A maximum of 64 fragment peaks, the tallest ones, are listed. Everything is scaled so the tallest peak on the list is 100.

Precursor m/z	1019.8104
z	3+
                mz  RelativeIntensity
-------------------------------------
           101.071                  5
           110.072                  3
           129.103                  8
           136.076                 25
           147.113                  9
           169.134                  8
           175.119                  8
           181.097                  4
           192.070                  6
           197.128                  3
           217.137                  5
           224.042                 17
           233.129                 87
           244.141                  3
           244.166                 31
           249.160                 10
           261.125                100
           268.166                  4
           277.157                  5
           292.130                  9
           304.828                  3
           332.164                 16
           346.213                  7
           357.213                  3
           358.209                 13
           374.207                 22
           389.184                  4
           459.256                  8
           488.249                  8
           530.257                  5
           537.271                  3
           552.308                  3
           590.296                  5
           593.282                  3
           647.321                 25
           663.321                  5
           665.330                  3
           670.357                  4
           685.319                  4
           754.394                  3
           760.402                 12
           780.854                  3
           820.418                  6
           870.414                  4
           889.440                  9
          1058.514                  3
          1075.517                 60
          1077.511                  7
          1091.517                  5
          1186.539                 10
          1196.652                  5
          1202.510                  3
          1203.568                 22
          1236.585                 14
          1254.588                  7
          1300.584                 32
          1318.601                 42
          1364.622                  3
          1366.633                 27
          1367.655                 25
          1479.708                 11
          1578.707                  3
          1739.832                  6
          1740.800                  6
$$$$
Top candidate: M[+15.9949]LATAIHMM[+15.9949]QGTPYIYQGEELGMTNPK (prob. 60%) or M[+15.9949]LATAIHM[+15.9949]MQGTPYIYQGEELGMTNPK (prob. 40%)
The peaks do not settle the modification site.
Species: Bacillus subtilis; Observed mass: 3056.409 Da
Peak labels, taking the likeliest candidate:
101.071: Imm-Q
110.072: Imm-H
129.103: y1-H2O
136.076: Imm-Y
147.113: y1
197.128: b2-CH4SO
233.129: a2
244.166: y2
249.160: int YI-CO
261.125: b2
268.166: b3-CH4SO
277.157: int YI
292.130: int YQ
332.164: b3
357.213: int LATA
358.209: y3
374.207: int PYI
459.256: y4
537.271: int PYIY
590.296: y5
593.282: y11-H2O 2+
647.321: y6
665.330: int PYIYQ
754.394: b7
760.402: y7
780.854: b14-H2O 2+
870.414: y15 2+
889.440: y8
1075.517: y10
1186.539: y11-NH3
1203.568: y11
1300.584: b12-H2O
1318.601: b12
1366.633: y12
1479.708: y13
1578.707: b14
1739.832: y15

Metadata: Taxon: Bacillus subtilis subsp. subtilis str. 168. Digest: trypsin. Mass spectrometer used: Q Exactive.